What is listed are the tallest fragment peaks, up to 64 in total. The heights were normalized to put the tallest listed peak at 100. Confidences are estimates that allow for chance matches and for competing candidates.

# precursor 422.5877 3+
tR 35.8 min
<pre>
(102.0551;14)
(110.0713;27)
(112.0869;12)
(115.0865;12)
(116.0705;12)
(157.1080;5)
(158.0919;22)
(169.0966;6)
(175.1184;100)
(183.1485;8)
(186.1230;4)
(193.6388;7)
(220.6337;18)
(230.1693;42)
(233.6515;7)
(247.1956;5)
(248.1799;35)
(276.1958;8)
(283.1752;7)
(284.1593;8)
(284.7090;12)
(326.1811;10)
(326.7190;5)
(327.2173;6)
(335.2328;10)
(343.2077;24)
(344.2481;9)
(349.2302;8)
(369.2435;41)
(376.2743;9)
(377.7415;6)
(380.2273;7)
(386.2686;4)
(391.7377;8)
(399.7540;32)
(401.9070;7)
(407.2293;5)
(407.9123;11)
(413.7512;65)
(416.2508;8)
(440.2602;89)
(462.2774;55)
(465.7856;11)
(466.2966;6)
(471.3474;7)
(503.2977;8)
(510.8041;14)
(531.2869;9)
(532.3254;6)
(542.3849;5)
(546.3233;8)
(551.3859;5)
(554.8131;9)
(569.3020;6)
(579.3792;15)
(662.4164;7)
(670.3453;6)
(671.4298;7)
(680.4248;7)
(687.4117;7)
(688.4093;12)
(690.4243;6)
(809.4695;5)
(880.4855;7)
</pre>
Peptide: [TMT6plex]-RPLTEPPAR 99%
Modified residues: a TMT 6/10/11-plex tag on the N-terminus
Theoretical neutral mass: 1264.7455 Da
Explained intensity: 58%
Bonds covered: 7 of 8
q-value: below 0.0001
Taxon: Mus musculus
Precursor neutral mass: 1264.741 Da
Residues the ladder does not order: P2-L3
Ion assignments: 175.1184 -> y1; 440.2602 -> y4; 413.7512 -> b5²⁺; 462.2774 -> b6²⁺; 230.1693 -> whole tag; 343.2077 -> y3; 158.0919 -> y1-NH3; 220.6337 -> y4²⁺; 579.3792 -> b3-NH3; 102.0551 -> immonium E; 510.8041 -> b7²⁺; 112.0869 -> immonium R-NH3; 326.1811 -> y3-NH3; 546.3233 -> b8²⁺; 349.2302 -> b4²⁺; 680.4248 -> b4-NH3; 193.6388 -> b1²⁺; 880.4855 -> y8; 233.6515 -> b2-NH3²⁺; 670.3453 -> y6; 466.2966 -> b2-NH3; 169.0966 -> PA internal; 569.3020 -> y5; 809.4695 -> b5-NH3; 157.1080 -> y1-H2O; 386.2686 -> b1

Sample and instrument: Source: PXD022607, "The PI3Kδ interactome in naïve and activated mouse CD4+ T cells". The sample was obtained from Mus musculus. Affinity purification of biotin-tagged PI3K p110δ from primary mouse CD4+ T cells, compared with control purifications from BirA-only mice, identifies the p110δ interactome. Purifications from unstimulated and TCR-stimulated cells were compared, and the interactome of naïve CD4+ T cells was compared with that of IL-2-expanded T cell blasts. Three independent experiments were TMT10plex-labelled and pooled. Digest: trypsin. Mass spectrometer Q Exactive Plus, fragmentation HCD.